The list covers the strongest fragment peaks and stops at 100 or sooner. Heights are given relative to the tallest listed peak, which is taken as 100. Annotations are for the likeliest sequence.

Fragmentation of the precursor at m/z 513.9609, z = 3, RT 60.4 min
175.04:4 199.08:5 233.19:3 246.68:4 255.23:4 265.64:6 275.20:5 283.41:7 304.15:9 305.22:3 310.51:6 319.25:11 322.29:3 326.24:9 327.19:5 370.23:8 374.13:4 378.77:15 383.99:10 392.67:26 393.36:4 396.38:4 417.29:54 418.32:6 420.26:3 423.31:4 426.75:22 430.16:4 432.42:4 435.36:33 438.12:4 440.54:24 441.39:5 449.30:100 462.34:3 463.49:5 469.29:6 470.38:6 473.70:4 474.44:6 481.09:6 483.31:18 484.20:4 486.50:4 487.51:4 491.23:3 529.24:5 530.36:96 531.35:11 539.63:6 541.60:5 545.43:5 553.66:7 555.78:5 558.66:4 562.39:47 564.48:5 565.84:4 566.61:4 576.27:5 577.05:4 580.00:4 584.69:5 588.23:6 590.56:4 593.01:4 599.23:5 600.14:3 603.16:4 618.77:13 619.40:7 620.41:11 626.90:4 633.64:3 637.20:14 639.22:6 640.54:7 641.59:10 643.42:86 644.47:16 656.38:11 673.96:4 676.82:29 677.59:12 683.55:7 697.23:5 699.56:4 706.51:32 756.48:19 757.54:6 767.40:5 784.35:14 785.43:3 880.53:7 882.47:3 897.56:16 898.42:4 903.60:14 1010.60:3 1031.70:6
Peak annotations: {"y1": 175.04, "y2": 304.15, "y3": 417.29, "y4": 530.36, "y5": 643.42, "y6": 756.48, "y6++": 378.77, "y7": 903.60, "y9": 1031.70, "y11++": 620.41, "y13++": 706.51, "b7": 637.20, "b7++": 319.25, "b8": 784.35, "b8++": 392.67, "b9": 897.56, "b9++": 449.30, "b10": 1010.60, "b11++": 562.39, "b12++": 618.77, "b5-H2O": 491.23, "y3 iso1": 418.32, "y4 iso1": 531.35, "y5 iso1": 644.47, "y6 iso1": 757.54, "b8 iso1": 785.43, "b9 iso1": 898.42}
What it could be:
1. KGDAHGAFLLLLER, very strong
PTMs: none | Error: +2.6 ppm | Backbone bonds with an ion: 10 of 13 | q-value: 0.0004 | Measured neutral mass: 1538.861 Da | Residues the ladder does not order: G2-D3, A4-H5, G6-A7

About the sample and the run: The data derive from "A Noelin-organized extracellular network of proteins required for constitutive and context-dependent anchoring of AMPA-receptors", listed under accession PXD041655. Species in the dataset: Mus musculus and Rattus norvegicus. Conditions of this sample: method: Orbitrap Elite, nanoLC-MS/MS, CID top-10, positive; genotype: Noelin-1 knockout; treatment: affinity purification with anti-Noelin-1 antibody (commercial). The peptides come from proteins digested with trypsin. How were the ions fragmented? By CID. MS2 resolution: low (0.5 m/z tolerance).